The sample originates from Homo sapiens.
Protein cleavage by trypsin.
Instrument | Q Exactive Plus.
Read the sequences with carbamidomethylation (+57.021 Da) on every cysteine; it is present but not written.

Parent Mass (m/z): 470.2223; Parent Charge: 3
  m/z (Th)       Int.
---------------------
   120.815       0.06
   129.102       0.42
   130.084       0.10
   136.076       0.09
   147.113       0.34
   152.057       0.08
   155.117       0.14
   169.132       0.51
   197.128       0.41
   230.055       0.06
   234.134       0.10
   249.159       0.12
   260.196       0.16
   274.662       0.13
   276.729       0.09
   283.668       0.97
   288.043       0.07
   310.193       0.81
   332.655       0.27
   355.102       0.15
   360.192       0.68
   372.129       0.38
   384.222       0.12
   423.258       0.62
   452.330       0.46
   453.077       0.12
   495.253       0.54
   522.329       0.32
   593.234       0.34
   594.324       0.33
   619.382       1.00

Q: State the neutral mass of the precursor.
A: The value is 1407.645 Da, the product of (m/z − 1.00728) and 3.

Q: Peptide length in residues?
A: Length: 11 residues.

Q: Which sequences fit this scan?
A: S(ph)IKS(ph)DVPVYLK
Match confidence: near certain

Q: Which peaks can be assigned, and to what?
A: 129.102 is y1-H2O | 130.084 is y1-NH3 | 136.076 is immonium Y | 147.113 is y1 | 260.196 is y2 | 310.193 is y5^2 | 360.192 is internal PVY | 423.258 is y3 | 522.329 is y4 | 593.234 is b5-H3PO4 | 619.382 is y5

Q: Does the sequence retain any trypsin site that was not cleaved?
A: No cut occurred after K3, so the count is 1.

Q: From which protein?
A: Centrosomal protein of 170 kDa (CEP170, Q5SW79), residues 356 to 366.